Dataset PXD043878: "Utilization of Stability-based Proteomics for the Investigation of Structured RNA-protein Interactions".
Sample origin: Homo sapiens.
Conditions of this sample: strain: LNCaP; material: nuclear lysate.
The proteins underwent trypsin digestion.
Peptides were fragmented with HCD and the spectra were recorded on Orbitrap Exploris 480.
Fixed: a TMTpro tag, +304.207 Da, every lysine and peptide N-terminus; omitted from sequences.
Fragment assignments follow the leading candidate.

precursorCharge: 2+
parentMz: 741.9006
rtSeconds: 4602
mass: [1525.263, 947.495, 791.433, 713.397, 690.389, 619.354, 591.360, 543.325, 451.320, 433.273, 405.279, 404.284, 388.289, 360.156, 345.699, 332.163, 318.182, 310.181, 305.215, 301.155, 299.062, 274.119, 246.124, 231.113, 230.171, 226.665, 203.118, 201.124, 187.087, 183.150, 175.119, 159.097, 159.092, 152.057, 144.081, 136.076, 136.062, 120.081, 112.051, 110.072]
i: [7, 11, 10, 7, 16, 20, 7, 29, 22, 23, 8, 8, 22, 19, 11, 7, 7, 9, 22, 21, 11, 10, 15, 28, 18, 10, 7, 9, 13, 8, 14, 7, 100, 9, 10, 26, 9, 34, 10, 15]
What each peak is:
m/z 159.092: imm. W
m/z 305.215: intact tag
m/z 318.182: y2
m/z 405.279: a1
m/z 433.273: b1
m/z 591.360: a2
m/z 619.354: b2
m/z 690.389: b3
m/z 791.433: b4
m/z 947.495: b6-H2O
Ranked matches: {"QWATSSLSWL": 0.99}
Mods: only the fixed ones
Calculated monoisotopic mass: 1481.7839 Da
Precursor error: +1.8 ppm
Intensity explained: 35%
Precursor neutral mass: 1481.787 Da
Order taken from the database: S5-S8, W9-L10